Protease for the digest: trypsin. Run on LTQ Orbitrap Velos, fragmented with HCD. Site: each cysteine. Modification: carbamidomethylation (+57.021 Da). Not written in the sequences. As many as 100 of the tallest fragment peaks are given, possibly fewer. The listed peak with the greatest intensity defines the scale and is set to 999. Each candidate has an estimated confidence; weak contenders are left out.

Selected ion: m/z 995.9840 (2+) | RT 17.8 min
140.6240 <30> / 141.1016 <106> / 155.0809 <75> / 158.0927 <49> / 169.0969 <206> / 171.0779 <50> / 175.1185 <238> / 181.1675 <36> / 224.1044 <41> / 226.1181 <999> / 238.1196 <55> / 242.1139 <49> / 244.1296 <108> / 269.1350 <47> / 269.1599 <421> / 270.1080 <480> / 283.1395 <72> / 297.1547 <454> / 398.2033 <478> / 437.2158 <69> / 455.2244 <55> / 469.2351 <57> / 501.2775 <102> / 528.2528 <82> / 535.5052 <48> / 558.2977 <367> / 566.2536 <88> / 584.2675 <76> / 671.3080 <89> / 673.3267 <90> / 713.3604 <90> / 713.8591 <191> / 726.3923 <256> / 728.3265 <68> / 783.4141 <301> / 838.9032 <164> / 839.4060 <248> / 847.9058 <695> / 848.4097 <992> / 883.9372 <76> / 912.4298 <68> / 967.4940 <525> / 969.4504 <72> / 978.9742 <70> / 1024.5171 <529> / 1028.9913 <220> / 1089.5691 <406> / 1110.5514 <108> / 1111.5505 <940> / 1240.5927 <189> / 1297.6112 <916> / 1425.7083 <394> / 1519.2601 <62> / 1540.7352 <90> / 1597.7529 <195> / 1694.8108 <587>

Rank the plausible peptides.
PAGAPGDKGESGPSGPAGPTGAR
Posterior probability: 99%

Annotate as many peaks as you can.
226.1181 -> b3 | 848.4097 -> y19++ M+1 | 1111.5505 -> y13 | 1297.6112 -> y15 | 847.9058 -> y19++ | 1694.8108 -> y19 | 1024.5171 -> y12 | 967.4940 -> y11 | 270.1080 -> internal-PGD | 398.2033 -> internal-PGDK | 297.1547 -> b4 | 269.1599 -> a4 | 1425.7083 -> y16 | 558.2977 -> y6 | 783.4141 -> y9 | 726.3923 -> y8 | 839.4060 -> y19-H2O++ M+1 | 175.1185 -> y1 | 169.0969 -> b2 | 1597.7529 -> y18 | 1240.5927 -> y14 | 838.9032 -> y19-H2O++ | 244.1296 -> internal-DK | 141.1016 -> a2 | 501.2775 -> y5 | 1540.7352 -> y17 | 713.3604 -> y16++ | 566.2536 -> b7 | 584.2675 -> internal-PGDKGE | 155.0809 -> internal-PG | 283.1395 -> internal-GAPG | 455.2244 -> internal-PGDKG | 242.1139 -> internal-SGP | 158.0927 -> y1-NH3 | 224.1044 -> internal-SGP-H2O

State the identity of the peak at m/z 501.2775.
It is y5 at m/z 501.2775: the last 5 residues (PTGAR), charge 1+.

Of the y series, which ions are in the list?
y1, y5, y6, y8, y9, y11, y12, y13, y14, y15, y16, y17, y18 and y19.

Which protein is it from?
Collagen alpha-1(I) chain (COL1A1, P02452), residues 774 to 796.

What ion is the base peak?
The signal at m/z 226.1181 is annotated b3: the first 3 residues (PAG), charge 1+.